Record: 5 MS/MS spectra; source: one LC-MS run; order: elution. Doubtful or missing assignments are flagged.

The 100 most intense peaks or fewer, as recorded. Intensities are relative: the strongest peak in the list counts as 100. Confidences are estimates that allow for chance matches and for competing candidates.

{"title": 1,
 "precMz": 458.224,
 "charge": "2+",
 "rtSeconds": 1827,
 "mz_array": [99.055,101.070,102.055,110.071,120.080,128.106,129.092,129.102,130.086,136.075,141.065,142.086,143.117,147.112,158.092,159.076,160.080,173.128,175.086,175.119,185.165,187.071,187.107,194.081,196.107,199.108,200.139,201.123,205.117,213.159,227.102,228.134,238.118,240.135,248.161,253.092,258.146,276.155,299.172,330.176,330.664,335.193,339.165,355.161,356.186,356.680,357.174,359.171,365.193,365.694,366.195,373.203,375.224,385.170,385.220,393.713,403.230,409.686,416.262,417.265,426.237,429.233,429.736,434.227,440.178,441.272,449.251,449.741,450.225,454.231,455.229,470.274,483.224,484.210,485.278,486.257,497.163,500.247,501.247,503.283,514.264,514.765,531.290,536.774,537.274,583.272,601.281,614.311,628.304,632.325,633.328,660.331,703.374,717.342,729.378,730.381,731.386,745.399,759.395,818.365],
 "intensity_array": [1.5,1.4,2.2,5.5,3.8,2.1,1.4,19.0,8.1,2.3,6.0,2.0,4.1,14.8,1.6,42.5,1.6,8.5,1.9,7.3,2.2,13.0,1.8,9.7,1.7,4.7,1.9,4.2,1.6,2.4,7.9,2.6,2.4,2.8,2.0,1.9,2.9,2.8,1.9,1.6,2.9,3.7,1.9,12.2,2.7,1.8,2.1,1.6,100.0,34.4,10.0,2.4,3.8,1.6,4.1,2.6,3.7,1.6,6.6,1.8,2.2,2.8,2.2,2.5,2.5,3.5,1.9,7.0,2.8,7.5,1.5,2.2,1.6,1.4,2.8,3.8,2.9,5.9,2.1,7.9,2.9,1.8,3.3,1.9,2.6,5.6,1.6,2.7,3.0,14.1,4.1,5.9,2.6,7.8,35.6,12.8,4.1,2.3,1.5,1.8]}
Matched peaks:
- 147.112: y1 +K
- 276.155: y2 +E
- 375.224: y3 +V
- 503.283: y4 +Q
- 632.325: y5 +E
- 729.378: y6 +P
- 365.193: y6++
- 187.071: b2 +DA
- 129.102: y1-H2O
- 130.086: y1-NH3
- 258.146: y2-H2O
- 486.257: y4-NH3
- 614.311: y5-H2O
- 356.186: y6-H2O++
- 356.680: y6-NH3++
- 159.076: a2
- 199.108: int PE-CO
- 200.139: int QV-CO
- 227.102: int PE
- 228.134: int QV
- 339.165: int EQV-H2O
- 355.161: int PEQ
- 357.174: int EQV
- 454.231: int PEQV
- 583.272: int PEQVE
- 101.070: immonium Q
- 102.055: immonium E
- 160.080: a2 isotope
- 365.694: y6++ isotope
- 366.195: y6++ 2nd isotope
- 633.328: y5 isotope
- 730.381: y6 isotope
- 731.386: y6 2nd isotope
Proposed peptide: DAPEQVEK [probable]
Calculated monoisotopic mass: 914.4345 Da
Backbone bonds with an ion: 6 of 7
Measured neutral mass: 914.433 Da

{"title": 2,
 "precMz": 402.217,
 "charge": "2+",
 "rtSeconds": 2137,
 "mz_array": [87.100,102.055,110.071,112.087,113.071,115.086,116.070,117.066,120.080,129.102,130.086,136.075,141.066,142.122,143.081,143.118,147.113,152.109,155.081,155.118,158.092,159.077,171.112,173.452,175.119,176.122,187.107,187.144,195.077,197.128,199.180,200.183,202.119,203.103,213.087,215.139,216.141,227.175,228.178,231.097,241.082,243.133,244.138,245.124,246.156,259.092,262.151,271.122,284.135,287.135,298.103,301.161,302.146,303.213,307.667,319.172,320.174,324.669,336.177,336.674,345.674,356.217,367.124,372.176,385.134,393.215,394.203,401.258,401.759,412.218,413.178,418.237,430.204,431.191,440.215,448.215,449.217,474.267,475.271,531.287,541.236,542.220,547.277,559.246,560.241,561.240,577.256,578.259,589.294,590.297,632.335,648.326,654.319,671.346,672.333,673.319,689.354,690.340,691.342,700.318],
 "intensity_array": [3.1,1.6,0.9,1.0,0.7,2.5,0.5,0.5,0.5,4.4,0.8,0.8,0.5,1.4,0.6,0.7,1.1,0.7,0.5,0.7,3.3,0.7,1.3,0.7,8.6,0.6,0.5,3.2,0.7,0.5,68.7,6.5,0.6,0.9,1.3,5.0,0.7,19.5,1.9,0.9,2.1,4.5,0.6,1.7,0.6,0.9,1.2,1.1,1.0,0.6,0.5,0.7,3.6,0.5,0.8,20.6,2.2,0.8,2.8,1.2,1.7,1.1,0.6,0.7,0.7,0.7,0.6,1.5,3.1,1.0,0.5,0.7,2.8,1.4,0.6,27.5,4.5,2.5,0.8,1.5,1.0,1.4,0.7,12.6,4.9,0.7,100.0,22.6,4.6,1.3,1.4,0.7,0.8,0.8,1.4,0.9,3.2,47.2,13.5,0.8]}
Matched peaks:
- 175.119: y1 +R
- 262.151: y2 +S
- 319.172: y3 +G
- 448.215: y4 +E
- 577.256: y5 +E
- 690.340: y6 +L
- 345.674: y6++
- 227.175: b2 +IL
- 356.217: b3 +E
- 158.092: y1-NH3
- 244.138: y2-H2O
- 245.124: y2-NH3
- 301.161: y3-H2O
- 302.146: y3-NH3
- 430.204: y4-H2O
- 431.191: y4-NH3
- 559.246: y5-H2O
- 672.333: y6-H2O
- 673.319: y6-NH3
- 199.180: a2
- 215.139: int LE-CO
- 231.097: int EE-CO
- 241.082: int EE-H2O
- 243.133: int LE
- 259.092: int EE
- 372.176: int LEE
- 102.055: immonium E
- 112.087: immonium R-NH3
- 176.122: y1 isotope
- 200.183: a2 isotope
- 216.141: int LE-CO isotope
- 228.178: b2 isotope
- 320.174: y3 isotope
- 449.217: y4 isotope
- 578.259: y5 isotope
- 691.342: y6 isotope
Proposed peptide: ILEEGSR [probable]
Calculated monoisotopic mass: 802.4185 Da
Backbone bonds with an ion: 6 of 6
Measured neutral mass: 802.419 Da

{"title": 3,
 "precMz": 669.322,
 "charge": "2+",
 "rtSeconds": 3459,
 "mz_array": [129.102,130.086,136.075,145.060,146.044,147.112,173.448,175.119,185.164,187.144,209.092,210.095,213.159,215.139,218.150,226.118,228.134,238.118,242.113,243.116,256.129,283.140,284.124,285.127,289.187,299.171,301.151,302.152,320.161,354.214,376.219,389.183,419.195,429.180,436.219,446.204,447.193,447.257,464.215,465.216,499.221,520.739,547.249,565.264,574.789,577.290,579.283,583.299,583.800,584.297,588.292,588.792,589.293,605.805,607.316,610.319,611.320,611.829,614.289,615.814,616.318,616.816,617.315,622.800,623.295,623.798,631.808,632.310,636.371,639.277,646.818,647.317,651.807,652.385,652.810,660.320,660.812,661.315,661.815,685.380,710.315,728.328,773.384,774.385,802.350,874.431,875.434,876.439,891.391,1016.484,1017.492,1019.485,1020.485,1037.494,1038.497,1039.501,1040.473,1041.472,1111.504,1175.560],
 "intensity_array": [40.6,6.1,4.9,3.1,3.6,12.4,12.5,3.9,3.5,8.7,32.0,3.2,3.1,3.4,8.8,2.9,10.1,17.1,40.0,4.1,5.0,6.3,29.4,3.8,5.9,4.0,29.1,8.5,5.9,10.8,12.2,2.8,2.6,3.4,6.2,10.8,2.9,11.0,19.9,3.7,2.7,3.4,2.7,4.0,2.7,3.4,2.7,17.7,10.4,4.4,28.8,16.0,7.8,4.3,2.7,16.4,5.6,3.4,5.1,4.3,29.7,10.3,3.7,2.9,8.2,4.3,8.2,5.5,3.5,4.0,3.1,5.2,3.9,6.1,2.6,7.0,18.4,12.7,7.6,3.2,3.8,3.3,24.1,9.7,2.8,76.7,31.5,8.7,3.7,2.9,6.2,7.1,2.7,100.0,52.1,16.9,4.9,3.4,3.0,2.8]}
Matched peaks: no ion series assigned
Proposed peptide: no confident match
Measured neutral mass: 1336.629 Da

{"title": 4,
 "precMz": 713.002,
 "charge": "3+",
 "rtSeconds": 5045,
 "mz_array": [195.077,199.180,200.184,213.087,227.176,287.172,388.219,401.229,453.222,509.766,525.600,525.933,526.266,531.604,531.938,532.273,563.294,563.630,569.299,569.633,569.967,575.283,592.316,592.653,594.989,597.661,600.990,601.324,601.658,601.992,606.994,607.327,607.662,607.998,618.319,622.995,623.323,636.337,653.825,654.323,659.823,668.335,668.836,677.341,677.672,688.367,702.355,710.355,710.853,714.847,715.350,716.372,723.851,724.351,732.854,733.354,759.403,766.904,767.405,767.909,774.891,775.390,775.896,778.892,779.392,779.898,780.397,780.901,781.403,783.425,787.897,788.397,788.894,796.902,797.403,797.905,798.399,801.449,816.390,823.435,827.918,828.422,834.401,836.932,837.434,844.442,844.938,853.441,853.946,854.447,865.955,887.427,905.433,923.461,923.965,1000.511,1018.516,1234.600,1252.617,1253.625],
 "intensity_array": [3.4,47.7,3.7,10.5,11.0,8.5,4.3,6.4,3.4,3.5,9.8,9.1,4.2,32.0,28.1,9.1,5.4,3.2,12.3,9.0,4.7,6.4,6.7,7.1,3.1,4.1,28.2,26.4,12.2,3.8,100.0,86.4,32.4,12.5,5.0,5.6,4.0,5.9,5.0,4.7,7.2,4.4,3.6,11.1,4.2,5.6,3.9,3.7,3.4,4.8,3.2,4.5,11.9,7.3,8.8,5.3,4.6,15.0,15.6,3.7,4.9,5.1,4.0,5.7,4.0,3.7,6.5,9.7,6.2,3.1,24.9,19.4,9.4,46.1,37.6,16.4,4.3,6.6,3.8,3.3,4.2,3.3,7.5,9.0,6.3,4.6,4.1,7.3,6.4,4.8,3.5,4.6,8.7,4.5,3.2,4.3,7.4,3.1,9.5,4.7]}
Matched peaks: no ion series assigned
Proposed peptide: none found
Measured neutral mass: 2135.984 Da

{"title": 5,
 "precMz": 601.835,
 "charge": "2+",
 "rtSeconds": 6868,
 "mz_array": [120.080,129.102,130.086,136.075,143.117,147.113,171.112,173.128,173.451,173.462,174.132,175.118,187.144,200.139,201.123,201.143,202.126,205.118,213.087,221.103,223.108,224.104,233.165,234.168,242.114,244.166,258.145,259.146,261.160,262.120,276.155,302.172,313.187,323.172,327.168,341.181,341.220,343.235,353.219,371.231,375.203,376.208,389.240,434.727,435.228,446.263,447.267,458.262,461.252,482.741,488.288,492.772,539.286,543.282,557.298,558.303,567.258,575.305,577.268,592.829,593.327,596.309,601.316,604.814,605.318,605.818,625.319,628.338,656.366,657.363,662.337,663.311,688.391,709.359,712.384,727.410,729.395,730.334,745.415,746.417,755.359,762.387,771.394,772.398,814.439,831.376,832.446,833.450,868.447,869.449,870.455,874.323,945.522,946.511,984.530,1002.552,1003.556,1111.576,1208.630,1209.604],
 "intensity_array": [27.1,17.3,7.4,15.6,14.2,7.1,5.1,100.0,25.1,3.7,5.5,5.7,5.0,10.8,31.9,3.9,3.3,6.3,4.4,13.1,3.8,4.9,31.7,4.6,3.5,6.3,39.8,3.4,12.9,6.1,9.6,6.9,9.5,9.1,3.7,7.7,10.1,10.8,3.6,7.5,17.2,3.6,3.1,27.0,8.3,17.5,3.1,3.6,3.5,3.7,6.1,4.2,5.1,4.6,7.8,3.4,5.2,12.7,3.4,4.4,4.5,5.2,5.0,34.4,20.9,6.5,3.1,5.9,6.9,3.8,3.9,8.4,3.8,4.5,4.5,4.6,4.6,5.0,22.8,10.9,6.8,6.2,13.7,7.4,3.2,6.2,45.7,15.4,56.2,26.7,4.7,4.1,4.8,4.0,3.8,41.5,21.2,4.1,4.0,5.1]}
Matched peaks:
- 147.113: y1 +K
- 832.446: y7
- 945.522: y8 +L
- 258.145: b2 +KE
- 371.231: b3 +L
- 628.338: b5 +QE
- 727.410: b6 +V
- 129.102: y1-H2O
- 130.086: y1-NH3
- 458.262: y4-H2O
- 814.439: y7-H2O
- 353.219: b3-H2O
- 343.235: a3
- 592.829: p-H2O++
- 593.327: p-NH3++
- 259.146: b2 isotope
- 833.450: y7 isotope
Proposed peptide: KELQEVIESK [possible]
Measured neutral mass: 1201.655 Da

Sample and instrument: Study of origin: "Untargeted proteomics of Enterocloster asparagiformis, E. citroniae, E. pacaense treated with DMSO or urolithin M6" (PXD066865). Sample conditions: material: cell lysate; treatment: vehicle (DMSO); time: 4 h. For digestion, trypsin was used. Which instrument? Orbitrap Fusion.